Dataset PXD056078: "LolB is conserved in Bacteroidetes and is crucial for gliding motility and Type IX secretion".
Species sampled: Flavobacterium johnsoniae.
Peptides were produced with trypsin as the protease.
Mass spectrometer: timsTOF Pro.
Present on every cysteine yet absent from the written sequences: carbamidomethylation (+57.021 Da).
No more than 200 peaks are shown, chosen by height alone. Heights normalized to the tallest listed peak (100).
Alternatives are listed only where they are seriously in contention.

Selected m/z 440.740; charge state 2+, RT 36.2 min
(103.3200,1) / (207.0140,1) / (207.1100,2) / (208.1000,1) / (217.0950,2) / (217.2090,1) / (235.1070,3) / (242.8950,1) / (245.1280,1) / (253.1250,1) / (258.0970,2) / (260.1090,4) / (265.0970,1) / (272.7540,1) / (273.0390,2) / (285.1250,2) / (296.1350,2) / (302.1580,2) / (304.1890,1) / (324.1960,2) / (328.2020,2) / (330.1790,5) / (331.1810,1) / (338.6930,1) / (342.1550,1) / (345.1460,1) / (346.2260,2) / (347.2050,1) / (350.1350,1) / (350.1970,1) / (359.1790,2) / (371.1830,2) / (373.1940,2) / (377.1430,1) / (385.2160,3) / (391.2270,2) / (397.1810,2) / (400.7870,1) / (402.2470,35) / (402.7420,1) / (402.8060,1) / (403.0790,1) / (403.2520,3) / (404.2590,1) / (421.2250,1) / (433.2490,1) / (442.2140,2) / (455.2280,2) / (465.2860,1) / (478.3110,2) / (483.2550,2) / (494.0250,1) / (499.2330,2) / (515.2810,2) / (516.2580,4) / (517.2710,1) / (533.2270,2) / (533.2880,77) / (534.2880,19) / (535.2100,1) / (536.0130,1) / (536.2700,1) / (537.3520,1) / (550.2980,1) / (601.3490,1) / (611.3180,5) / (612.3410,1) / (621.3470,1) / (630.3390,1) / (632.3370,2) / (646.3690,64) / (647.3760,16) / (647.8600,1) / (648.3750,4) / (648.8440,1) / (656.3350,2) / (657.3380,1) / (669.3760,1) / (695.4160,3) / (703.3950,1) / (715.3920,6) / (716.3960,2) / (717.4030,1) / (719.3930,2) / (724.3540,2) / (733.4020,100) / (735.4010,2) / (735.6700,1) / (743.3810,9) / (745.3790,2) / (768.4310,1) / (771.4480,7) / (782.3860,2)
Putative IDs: {"FSLMGAVR": 0.99}
Modified residues: none
Theoretical neutral mass: 879.4637 Da
Explained intensity: 76%
Bonds covered: 4 of 7
Neutral mass: 879.465 Da
Annotation: 207.1100: a2, 217.0950: b2-18, 235.1070: b2, 328.2020: y3-17, 330.1790: b3-18, 331.1810: b3-18 13C, 385.2160: y4-17, 402.2470: y4, 516.2580: y5-17, 533.2880: y5, 534.2880: y5 13C, 646.3690: y6, 647.3760: y6 13C, 648.3750: y6 13C2, 715.3920: y7-18, 716.3960: y7-18 13C, 717.4030: y7-18 13C2, 733.4020: y7